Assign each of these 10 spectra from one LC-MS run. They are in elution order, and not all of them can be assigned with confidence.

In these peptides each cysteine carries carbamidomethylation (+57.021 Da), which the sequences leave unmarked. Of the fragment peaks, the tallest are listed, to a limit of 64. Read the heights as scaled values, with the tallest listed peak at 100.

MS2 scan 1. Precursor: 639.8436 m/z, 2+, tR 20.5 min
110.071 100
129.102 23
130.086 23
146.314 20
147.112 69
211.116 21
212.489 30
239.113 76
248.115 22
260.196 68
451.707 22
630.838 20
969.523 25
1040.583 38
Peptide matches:
1. HTAHDGTVTVLK: 0.90
Annotated peaks:
y1: 147.11
y2: 260.20
y9: 969.52
y10: 1040.58
b2: 239.11
y1-H2O: 129.10
y1-NH3: 130.09
b9-H2O++: 451.71
a2: 211.12
p-H2O++: 630.84
H immonium: 110.07

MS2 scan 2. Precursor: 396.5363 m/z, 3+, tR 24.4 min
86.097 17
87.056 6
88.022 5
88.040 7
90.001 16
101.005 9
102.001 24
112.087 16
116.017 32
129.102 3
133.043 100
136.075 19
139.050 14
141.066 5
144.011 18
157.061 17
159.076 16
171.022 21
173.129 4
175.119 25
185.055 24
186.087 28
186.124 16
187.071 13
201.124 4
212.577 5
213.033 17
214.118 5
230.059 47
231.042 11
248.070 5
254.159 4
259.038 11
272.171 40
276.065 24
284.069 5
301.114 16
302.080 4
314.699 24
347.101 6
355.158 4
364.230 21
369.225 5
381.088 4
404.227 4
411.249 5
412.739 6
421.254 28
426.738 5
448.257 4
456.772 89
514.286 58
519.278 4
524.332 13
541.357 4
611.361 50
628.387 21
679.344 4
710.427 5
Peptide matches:
1. CDANVSLRPR: 0.99
Annotated peaks:
y1: 175.12
y2: 272.17
y4: 541.36
y5: 628.39
y5++: 314.70
y6++: 364.23
y7++: 421.25
y8++: 456.77
y9++: 514.29
b2: 276.07
b3: 347.10
y2-H2O: 254.16
y3-NH3: 411.25
y4-NH3: 524.33
y5-NH3: 611.36
y6-NH3: 710.43
y7-NH3++: 412.74
y8-NH3++: 448.26
a1: 133.04
a2: 248.07
int(DA-CO): 159.08
int(SL-CO): 173.13
int(AN): 186.09
int(NV-CO): 186.12
int(DA): 187.07
int(SL): 201.12
int(NV): 214.12
int(DAN): 301.11
L/I immonium: 86.10
N immonium: 87.06
D immonium: 88.04
R-NH3 immonium: 112.09

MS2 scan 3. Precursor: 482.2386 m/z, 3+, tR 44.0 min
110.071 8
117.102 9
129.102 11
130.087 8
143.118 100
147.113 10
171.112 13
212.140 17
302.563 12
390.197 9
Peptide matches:
1. GIVCGAHNFVAGDK: 0.60
Annotated peaks:
y1: 147.11
y4: 390.20
b2: 171.11
y1-H2O: 129.10
y1-NH3: 130.09
a2: 143.12
H immonium: 110.07

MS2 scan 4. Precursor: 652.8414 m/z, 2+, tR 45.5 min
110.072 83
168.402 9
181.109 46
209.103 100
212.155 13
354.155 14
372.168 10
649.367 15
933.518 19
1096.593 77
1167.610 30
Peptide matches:
1. HAYANVPLYTR: 0.90
Annotated peaks:
y5: 649.37
y8: 933.52
y9: 1096.59
y10: 1167.61
b2: 209.10
b3: 372.17
b3-H2O: 354.16
a2: 181.11
H immonium: 110.07

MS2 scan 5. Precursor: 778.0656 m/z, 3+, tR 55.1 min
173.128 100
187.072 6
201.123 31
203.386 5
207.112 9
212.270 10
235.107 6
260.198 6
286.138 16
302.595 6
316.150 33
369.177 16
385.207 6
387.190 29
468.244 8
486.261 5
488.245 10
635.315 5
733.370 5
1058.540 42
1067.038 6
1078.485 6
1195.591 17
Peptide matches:
1. TVDAVVVSTQHHPDISQEELK: 0.90
Annotated peaks:
y2: 260.20
y6: 733.37
y9: 1058.54
y10: 1195.59
b2: 201.12
b3: 316.15
b4: 387.19
b5: 486.26
b4-H2O: 369.18
b5-H2O: 468.24
a2: 173.13
int(DA): 187.07
int(VDA): 286.14
int(VDAV): 385.21

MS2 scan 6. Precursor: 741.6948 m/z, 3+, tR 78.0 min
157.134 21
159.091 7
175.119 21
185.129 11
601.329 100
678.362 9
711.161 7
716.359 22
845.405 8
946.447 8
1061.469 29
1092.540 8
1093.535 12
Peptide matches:
1. ALAWHVLDQGADTEDPETVR: 0.90
Annotated peaks:
y1: 175.12
y5: 601.33
y6: 716.36
y7: 845.41
y8: 946.45
y9: 1061.47
b2: 185.13
a2: 157.13
W immonium: 159.09

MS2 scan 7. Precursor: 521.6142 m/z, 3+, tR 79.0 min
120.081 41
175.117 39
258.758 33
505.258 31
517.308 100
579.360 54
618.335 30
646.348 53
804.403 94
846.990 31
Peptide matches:
1. RFGGSLADLEAVTAR: 0.90
Annotated peaks:
y1: 175.12
y5: 517.31
y6: 646.35
b5: 505.26
b6: 618.34
b8: 804.40
F immonium: 120.08

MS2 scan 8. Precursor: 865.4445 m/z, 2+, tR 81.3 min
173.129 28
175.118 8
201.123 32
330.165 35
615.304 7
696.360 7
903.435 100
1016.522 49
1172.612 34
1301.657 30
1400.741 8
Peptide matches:
1. TVEVEGVIPVSCGIDR: 0.99
Annotated peaks:
y1: 175.12
y8: 903.44
y9: 1016.52
y11: 1172.61
y12: 1301.66
y13: 1400.74
b2: 201.12
b3: 330.17
b6: 615.30
b7-H2O: 696.36
a2: 173.13

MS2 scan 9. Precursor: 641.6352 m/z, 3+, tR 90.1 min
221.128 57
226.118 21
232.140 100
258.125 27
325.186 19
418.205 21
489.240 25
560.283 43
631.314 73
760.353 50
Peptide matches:
1. TFEDQFGPQLEAAAADGR: 0.90
Annotated peaks:
y2: 232.14
y4: 418.21
y5: 489.24
y6: 560.28
y7: 631.31
y8: 760.35
a2: 221.13
int(PQ): 226.12

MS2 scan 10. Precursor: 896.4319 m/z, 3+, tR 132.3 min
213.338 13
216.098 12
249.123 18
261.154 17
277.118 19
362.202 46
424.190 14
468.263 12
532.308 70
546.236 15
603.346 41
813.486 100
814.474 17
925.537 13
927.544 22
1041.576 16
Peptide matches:
1. EFFGTSQLSQFMDQNNPLAGLTNK: 0.90
Annotated peaks:
y2: 261.15
y3: 362.20
y5: 532.31
y6: 603.35
y8: 813.49
y10: 1041.58
b2: 277.12
b3: 424.19
a2: 249.12
int(SQ): 216.10

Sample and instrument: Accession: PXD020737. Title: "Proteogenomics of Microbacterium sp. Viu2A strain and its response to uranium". The sample comes from Microbacterium sp. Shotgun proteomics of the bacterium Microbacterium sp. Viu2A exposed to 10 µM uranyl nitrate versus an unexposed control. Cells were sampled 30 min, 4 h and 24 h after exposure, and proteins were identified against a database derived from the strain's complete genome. The peptides come from proteins digested with trypsin. The spectra were recorded on Q Exactive HF.